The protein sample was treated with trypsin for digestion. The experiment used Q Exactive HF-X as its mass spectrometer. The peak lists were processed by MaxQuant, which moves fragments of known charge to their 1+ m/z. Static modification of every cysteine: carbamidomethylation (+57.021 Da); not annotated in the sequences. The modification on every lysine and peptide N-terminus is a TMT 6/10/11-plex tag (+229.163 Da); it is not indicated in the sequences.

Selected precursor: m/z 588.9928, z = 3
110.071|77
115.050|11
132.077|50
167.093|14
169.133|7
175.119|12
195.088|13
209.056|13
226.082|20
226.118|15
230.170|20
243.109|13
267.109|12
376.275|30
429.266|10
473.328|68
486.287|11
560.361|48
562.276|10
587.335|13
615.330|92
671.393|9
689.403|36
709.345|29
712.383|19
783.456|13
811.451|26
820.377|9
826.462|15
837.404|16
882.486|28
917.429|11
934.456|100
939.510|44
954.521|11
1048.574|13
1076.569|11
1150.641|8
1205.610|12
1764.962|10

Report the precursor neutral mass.
Neutral mass = 3 × (m/z − 1.00728) = 1763.957 Da.

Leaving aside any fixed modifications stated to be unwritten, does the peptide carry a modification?
None.

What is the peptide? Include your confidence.
AQGEPVAGHESPK
Confidence: high, 99%
Alternative assignments: nothing close

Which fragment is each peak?
Imm-H: 110.071
int GH-CO: 167.093
int GH: 195.088
tag ion: 230.170
int HE: 267.109
y1: 376.275
b2: 429.266
y2: 473.328
b3: 486.287
y3: 560.361
a4: 587.335
b4: 615.330
y4-H2O: 671.393
y4: 689.403
b5: 712.383
a6: 783.456
b6: 811.451
y5: 826.462
b7: 882.486
b8: 939.510
y7: 954.521
a9: 1048.574
b9: 1076.569
y9: 1150.641
b10: 1205.610
precursor: 1764.962

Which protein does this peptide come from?
Protein transport protein Sec31A (SEC31A, O94979), residues 789 to 801.

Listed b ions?
b2, b3, b4, b5, b6, b7, b8, b9 and b10.

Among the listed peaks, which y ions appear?
y1, y2, y3, y4, y5, y7 and y9.